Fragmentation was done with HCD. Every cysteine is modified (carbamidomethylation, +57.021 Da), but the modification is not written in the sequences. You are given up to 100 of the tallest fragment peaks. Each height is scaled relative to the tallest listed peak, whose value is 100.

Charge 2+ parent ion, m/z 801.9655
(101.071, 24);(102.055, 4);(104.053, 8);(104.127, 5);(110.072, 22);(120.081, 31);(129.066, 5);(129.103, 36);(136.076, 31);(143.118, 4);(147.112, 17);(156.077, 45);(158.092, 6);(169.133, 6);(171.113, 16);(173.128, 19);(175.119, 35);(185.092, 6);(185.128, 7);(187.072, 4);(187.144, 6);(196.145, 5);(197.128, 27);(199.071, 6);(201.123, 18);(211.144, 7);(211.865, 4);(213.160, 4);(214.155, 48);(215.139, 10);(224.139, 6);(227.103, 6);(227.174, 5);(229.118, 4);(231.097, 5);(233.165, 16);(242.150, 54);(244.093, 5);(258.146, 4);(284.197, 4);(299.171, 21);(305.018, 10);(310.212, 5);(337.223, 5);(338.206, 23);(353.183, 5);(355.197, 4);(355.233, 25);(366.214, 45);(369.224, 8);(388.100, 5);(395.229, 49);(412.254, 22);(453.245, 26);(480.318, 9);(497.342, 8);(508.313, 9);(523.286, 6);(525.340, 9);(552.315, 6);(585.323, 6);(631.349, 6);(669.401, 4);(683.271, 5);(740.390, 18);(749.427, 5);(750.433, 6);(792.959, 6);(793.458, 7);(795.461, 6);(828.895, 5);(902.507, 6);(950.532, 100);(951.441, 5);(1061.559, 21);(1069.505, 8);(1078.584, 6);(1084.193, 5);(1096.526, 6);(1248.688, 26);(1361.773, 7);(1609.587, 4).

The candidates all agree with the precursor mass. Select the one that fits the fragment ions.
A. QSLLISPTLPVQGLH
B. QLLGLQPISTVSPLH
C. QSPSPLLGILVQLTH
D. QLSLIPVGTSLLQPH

B fits best. For the b and y ions, the match counts are 1 for A, 13 for B, 2 for C and 3 for D.

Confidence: almost certain, 99%
Fragment annotation: 156.08 y1, 366.21 y3, 453.25 y4, 552.32 y5, 740.39 y7, 950.53 y9, 1078.58 y10, 1248.69 y12, 1361.77 y13, 242.15 b2, 355.23 b3, 412.25 b4, 525.34 b5, 1061.56 y10-NH3, 224.14 b2-H2O, 337.22 b3-H2O, 338.21 b3-NH3, 395.23 b4-NH3, 508.31 b5-NH3, 101.07 a1, 214.16 a2, 497.34 a5, 792.96 precursor-H2O(2+), 793.46 precursor-NH3(2+), 143.12 internal LG-CO, 171.11 internal LG, 173.13 internal IS-CO, 185.09 internal SP, 201.12 internal IS, 211.14 internal PI, 227.17 internal LL, 284.20 internal LLG, 299.17 internal GLQ, 585.32 internal PISTVS, 110.07 imm(H)